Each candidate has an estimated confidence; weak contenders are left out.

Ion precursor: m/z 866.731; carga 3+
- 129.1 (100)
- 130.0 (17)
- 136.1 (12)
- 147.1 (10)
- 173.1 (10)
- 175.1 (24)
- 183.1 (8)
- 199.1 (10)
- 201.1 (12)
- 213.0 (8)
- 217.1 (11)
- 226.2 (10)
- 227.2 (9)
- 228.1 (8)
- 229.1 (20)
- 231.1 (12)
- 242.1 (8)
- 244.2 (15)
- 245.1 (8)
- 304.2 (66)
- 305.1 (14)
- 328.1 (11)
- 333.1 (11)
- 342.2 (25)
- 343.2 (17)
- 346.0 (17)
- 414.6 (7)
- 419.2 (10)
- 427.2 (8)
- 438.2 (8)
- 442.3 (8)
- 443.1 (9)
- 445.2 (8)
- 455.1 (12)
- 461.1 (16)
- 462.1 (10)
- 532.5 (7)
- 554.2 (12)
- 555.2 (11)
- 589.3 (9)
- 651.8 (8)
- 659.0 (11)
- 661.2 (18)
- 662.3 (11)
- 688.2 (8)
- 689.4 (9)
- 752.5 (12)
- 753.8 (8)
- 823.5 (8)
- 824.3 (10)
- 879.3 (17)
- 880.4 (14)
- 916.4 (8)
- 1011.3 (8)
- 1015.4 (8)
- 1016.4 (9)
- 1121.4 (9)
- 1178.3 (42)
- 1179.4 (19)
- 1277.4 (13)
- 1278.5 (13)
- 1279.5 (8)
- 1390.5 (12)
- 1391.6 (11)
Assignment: VKDT[Phospho]EDVPMILVGNKCDLEDER 99%
Chemical formula: C105H177N28O42PS2; Monoisotopic mass: 2597.1754 Da; Backbone bonds with an ion: 11 of 21; From protein: Ras-related protein Rap-1A (Rap1a, P62835); Protein positions: 103-124; Species: Mus musculus; Order not shown by the fragments: V1-D6, V7-M9, N14-K15, C16-D17, L18-E19
Ions assigned: 175.1 [y(1)+], 304.2 [y(2)+], 419.2 [y(3)+], 651.8 [b(18)-H3PO4+++], 661.2 [y(5)+], 752.5 [y(13)++], 879.3 [y(7)+], 916.4 [y(16)++], 1121.4 [y(9)+], 1178.3 [y(10)+], 1179.4 [y(10)+ 13C], 1277.4 [y(11)+], 1278.5 [y(11)+ 13C], 1390.5 [y(12)+], 1391.6 [y(12)+ 13C]

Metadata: The sample was obtained from Mus musculus. Conditions of this sample: material: spinal cord lysate; extract: SDS-PAGE gel slice, in-gel trypsin digest. Acquisition instrument: Orbitrap Fusion Lumos. Fragment tolerance: 0.5 m/z.